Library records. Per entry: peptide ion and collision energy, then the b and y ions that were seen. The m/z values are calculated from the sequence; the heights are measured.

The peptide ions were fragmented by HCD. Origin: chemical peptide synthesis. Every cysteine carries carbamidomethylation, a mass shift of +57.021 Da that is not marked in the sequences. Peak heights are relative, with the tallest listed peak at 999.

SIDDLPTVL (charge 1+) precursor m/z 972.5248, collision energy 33
132.102 | 13 <y1>
201.123 | 676 <b2>
231.170 | 318 <y2>
316.150 | 229 <b3>
332.218 | 94 <y3>
429.271 | 999 <y4>
431.177 | 792 <b4>
542.355 | 27 <y5>
544.261 | 160 <b5>
641.314 | 27 <b6>
841.430 | 18 <b8>

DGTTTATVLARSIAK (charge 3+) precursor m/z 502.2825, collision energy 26
147.113 | 163 <y1>
173.056 | 127 <b2>
218.150 | 70 <y2>
274.103 | 130 <b3>
375.151 | 20 <b4>
429.282 | 41 <y8^2>
479.806 | 169 <y9^2>
515.324 | 505 <y10^2>
565.848 | 918 <y11^2>
616.372 | 999 <y12^2>
645.404 | 51 <y6>
666.896 | 404 <y13^2>
695.407 | 181 <y14^2>
758.488 | 47 <y7>
857.557 | 23 <y8>

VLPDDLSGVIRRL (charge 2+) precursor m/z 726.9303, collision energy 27
132.102 | 25 <y1>
213.160 | 197 <b2>
288.203 | 41 <y2>
400.759 | 40 <y7^2>
457.301 | 923 <y8^2>
514.814 | 769 <y9^2>
540.266 | 16 <b5>
620.854 | 999 <y11^2>
653.350 | 17 <b6>
661.383 | 145 <b12^2>
677.396 | 116 <y12^2>
800.510 | 33 <y7>
913.594 | 31 <y8>
1028.621 | 14 <y9>
1165.658 | 20 <b11>
1240.701 | 68 <y11>